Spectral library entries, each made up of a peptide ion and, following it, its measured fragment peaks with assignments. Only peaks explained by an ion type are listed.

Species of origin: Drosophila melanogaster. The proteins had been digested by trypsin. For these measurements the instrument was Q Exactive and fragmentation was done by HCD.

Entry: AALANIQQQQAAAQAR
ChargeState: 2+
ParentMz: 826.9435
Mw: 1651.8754
m_z: [101.0713, 115.0868, 143.0813, 175.1187, 185.1284, 186.0872, 200.1394, 228.1335, 246.1557, 256.1652, 257.1245, 299.1694, 299.2054, 327.2019, 328.1596, 370.2083, 374.2144, 424.2186, 441.2452, 445.2511, 516.2879, 537.3052, 554.3311, 587.3249, 715.3843, 843.4421, 954.4758, 971.5010, 1082.5347, 1099.5591, 1212.6432, 1326.6870, 1397.7284]
I: [72, 61, 122, 265, 126, 150, 106, 73, 189, 575, 130, 262, 62, 163, 77, 147, 195, 386, 242, 307, 347, 107, 170, 373, 376, 476, 162, 656, 281, 999, 294, 325, 137]
assignment: ["imm(Q)", "a2", "b2", "y1", "AL internal", "AN internal", "NI-CO internal", "NI internal", "y2", "b3", "QQ internal", "LAN internal", "a4", "b4", "QQA internal", "IQQ internal", "y3", "b5-NH3", "b5", "y4", "y5", "b6-NH3", "b6", "y6", "y7", "y8", "y9-NH3", "y9", "y10-NH3", "y10", "y11", "y12", "y13"]
Confidence in the match: 99%